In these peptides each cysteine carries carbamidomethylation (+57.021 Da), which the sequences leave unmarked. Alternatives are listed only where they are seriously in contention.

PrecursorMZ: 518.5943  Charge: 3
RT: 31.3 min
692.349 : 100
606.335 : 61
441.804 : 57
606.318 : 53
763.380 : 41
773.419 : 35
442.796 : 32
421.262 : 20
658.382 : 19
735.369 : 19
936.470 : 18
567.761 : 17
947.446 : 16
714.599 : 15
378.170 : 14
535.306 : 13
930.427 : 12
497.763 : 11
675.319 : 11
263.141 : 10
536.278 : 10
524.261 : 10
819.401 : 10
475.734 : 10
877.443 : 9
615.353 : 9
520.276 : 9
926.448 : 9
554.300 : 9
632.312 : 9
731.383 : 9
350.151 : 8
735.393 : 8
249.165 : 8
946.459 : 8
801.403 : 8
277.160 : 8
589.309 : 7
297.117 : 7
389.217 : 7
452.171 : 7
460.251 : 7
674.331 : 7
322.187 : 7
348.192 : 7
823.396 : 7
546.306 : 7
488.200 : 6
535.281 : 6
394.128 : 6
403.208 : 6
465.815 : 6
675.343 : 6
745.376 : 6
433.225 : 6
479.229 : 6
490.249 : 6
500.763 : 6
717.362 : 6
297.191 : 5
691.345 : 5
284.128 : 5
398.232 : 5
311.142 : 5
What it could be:
* KPYFAPDEANVFR, probability 99%
Modifications: none
Elemental formula: C73H104N18O20
Intensity explained: 23%
Cleavages seen: 8 of 12
Protein's organism: Caulobacter vibrioides
Precursor neutral mass: 1552.761 Da
Order taken from the database: K1-Y3, P6-D7, F12-R13
Assignments:
692.349 : 100 "unassigned"
606.335 : 61 "y5"
441.804 : 57 "unassigned"
606.318 : 53 "unassigned"
763.380 : 41 "unassigned"
773.419 : 35 "unassigned"
442.796 : 32 "unassigned"
421.262 : 20 "y3"
658.382 : 19 "unassigned"
735.369 : 19 "y6"
936.470 : 18 "unassigned"
567.761 : 17 "unassigned"
947.446 : 16 "y8"
714.599 : 15 "unassigned"
378.170 : 14 "unassigned"
535.306 : 13 "y4"
930.427 : 12 "b8-H2O"
497.763 : 11 "unassigned"
675.319 : 11 "unassigned"
263.141 : 10 "unassigned"
536.278 : 10 "b4"
524.261 : 10 "unassigned"
819.401 : 10 "b7"
475.734 : 10 "unassigned"
877.443 : 9 "unassigned"
615.353 : 9 "unassigned"
520.276 : 9 "unassigned"
926.448 : 9 "unassigned"
554.300 : 9 "unassigned"
632.312 : 9 "unassigned"
731.383 : 9 "unassigned"
350.151 : 8 "unassigned"
735.393 : 8 "unassigned"
249.165 : 8 "unassigned"
946.459 : 8 "unassigned"
801.403 : 8 "b7-H2O"
277.160 : 8 "unassigned"
589.309 : 7 "b5-H2O"
297.117 : 7 "unassigned"
389.217 : 7 "b3"
452.171 : 7 "unassigned"
460.251 : 7 "unassigned"
674.331 : 7 "unassigned"
322.187 : 7 "y2"
348.192 : 7 "unassigned"
823.396 : 7 "unassigned"
546.306 : 7 "unassigned"
488.200 : 6 "unassigned"
535.281 : 6 "unassigned"
394.128 : 6 "unassigned"
403.208 : 6 "unassigned"
465.815 : 6 "unassigned"
675.343 : 6 "unassigned"
745.376 : 6 "unassigned"
433.225 : 6 "unassigned"
479.229 : 6 "internal PYFA"
490.249 : 6 "unassigned"
500.763 : 6 "unassigned"
717.362 : 6 "y6-H2O"
297.191 : 5 "unassigned"
691.345 : 5 "unassigned"
284.128 : 5 "unassigned"
398.232 : 5 "unassigned"
311.142 : 5 "unassigned"

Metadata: Sample organism: Caulobacter vibrioides NA1000. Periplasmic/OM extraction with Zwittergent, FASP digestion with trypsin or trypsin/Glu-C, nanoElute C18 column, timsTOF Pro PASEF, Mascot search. The sample: strain: NA1000; medium: PYE. Digestion enzyme: trypsin. The spectra were recorded on timsTOF Pro.